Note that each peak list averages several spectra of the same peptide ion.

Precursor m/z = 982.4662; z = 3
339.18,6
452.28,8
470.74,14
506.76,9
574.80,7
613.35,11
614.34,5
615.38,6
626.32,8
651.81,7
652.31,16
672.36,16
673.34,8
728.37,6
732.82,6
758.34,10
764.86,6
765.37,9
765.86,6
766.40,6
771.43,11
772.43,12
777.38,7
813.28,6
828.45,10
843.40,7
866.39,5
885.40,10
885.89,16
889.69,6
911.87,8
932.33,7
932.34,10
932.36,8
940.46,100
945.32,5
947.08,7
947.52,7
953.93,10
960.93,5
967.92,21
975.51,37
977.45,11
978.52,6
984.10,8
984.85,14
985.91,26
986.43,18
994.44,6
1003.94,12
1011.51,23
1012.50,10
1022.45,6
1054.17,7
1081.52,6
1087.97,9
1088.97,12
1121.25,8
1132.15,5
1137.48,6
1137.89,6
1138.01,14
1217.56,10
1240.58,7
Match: AIPLGGYVGFPDDDPESGFAPDDPDLLR, 90%
Modifications: none; Calculated mass: 2944.3767 Da; Bond coverage: 12 of 27
Annotation: 452.28 = b5; 470.74 = y8^2; 613.35 = y5; 651.81 = y12^2; 672.36 = b7; 728.37 = y6; 764.86 = y14^2; 765.37 = y14^2 M+1; 765.86 = y14^2 M+2; 771.43 = b8; 828.45 = b9; 843.40 = y7; 940.46 = y8; 947.52 = a10; 975.51 = b10; 985.91 = y18^2; 986.43 = y18^2 M+1; 994.44 = y9-NH3; 1011.51 = y9; 1012.50 = y9 M+1; 1087.97 = y20^2; 1137.48 = y21^2

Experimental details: Sample source (organism): Zea mays. Peptide fragmentation: CID.